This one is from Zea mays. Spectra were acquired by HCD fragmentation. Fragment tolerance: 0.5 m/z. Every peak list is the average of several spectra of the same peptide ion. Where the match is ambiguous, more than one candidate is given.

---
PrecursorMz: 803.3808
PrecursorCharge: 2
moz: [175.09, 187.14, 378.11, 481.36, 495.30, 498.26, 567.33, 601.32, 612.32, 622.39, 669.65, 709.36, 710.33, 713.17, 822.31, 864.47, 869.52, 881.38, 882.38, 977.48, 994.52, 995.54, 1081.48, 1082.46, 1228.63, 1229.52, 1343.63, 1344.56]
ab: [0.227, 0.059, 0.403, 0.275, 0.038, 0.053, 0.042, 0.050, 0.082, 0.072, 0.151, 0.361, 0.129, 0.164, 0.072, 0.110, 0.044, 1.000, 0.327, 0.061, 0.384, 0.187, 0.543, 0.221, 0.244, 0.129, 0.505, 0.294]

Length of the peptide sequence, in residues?
14 amino acid residues.

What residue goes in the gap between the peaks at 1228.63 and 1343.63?
The gap is 115.00, which matches aspartate (D), residue mass 115.03.

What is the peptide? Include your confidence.
- YVDFSIGDNSGYLR [0.99]

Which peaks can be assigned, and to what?
175.09 is y1 | 378.11 is b3 | 612.32 is b5 | 709.36 is y6 | 710.33 is y6 isotope | 864.47 is y8-NH3 | 869.52 is a8 | 881.38 is y8 | 882.38 is y8 isotope | 977.48 is y9-NH3 | 994.52 is y9 | 995.54 is y9 isotope | 1081.48 is y10 | 1082.46 is y10 isotope | 1228.63 is y11 | 1229.52 is y11 isotope | 1343.63 is y12 | 1344.56 is y12 isotope

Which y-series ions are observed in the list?
y1, y6, y8, y9, y10, y11 and y12.